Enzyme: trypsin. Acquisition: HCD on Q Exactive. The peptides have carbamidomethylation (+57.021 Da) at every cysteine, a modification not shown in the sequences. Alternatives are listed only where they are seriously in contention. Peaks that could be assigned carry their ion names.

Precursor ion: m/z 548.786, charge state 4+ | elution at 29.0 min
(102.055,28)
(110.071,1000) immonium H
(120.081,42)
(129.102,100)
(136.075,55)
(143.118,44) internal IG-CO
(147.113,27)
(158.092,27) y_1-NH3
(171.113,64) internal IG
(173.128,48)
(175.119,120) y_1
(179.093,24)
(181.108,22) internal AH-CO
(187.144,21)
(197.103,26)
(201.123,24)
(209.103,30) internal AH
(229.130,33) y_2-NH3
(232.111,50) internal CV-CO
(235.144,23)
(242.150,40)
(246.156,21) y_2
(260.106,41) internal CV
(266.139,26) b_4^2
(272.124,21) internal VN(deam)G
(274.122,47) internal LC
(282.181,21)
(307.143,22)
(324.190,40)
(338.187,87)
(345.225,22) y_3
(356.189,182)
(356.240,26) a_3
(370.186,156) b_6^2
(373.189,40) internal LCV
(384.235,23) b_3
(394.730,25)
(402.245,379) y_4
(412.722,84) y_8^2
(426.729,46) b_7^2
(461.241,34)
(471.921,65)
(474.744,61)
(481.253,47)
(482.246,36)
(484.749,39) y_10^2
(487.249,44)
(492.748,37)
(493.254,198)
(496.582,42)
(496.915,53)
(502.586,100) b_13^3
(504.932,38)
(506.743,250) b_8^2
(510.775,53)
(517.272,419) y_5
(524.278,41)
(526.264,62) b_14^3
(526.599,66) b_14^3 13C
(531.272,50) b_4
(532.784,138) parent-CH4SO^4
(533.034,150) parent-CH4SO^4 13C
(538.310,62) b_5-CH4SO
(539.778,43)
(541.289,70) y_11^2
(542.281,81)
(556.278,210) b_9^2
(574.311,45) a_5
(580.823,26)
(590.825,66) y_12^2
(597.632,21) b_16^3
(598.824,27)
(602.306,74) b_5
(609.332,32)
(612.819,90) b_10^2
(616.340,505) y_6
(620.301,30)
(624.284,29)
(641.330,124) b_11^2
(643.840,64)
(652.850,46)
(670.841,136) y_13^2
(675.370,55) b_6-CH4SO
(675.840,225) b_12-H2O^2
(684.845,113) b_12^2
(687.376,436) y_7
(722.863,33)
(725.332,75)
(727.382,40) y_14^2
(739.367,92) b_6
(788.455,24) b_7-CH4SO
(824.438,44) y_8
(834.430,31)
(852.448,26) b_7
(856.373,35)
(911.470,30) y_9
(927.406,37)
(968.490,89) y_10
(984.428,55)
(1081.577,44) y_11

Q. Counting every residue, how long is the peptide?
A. Number of residues: 20.

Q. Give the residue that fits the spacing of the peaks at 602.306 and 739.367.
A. Observed difference: 137.061. Matching residue: histidine (H). Residue mass: 137.059.

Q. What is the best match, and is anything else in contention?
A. RINM(ox)AHLCVIGSHAVN(deam)GVAR [confident]

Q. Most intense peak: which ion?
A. The annotation at m/z 110.071 is immonium H, which stands for the immonium ion of histidine.